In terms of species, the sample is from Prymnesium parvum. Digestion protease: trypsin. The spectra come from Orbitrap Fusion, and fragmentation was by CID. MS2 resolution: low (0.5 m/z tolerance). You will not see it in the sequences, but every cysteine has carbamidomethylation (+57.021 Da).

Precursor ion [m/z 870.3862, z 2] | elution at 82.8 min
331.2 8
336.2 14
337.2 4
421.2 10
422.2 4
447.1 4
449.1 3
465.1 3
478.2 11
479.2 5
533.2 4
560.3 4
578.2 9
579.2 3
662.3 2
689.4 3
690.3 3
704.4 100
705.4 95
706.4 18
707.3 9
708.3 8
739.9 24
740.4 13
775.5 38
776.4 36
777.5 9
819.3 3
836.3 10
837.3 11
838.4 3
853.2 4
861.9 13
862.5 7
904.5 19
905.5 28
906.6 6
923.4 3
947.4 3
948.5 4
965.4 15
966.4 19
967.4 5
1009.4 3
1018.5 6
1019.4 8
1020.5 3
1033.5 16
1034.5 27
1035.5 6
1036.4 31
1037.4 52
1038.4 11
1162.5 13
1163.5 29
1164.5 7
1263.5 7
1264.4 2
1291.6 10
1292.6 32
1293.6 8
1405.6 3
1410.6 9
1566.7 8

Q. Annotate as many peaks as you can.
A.
- 704.4: y6
- 775.5: y7
- 1036.4: b9
- 904.5: y8
- 1033.5: y9
- 965.4: b8
- 336.2: b3
- 1162.5: y10
- 478.2: y4
- 836.3: b7
- 1291.6: y11
- 421.2: a4
- 707.3: b6
- 578.2: b5
- 331.2: y3
- 1018.5: b9-H2O
- 560.3: b5-H2O
- 579.2: b5 iso1
- 449.1: b4
- 690.3: b6-NH3
- 947.4: b8-H2O
- 819.3: b7-NH3
- 689.4: b6-H2O

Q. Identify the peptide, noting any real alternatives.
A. YGDIEEEEAPEFGVR
P(correct): 99%

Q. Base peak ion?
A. The peak at m/z 704.4 belongs to y6, i.e. the last 6 residues (PEFGVR), charge 1+.

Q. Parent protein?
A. Uncharacterized protein (AB1Y20_012749, A0AB34IIR4), residues 856 to 870.

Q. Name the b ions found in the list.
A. b3, b4, b5, b6, b7, b8 and b9.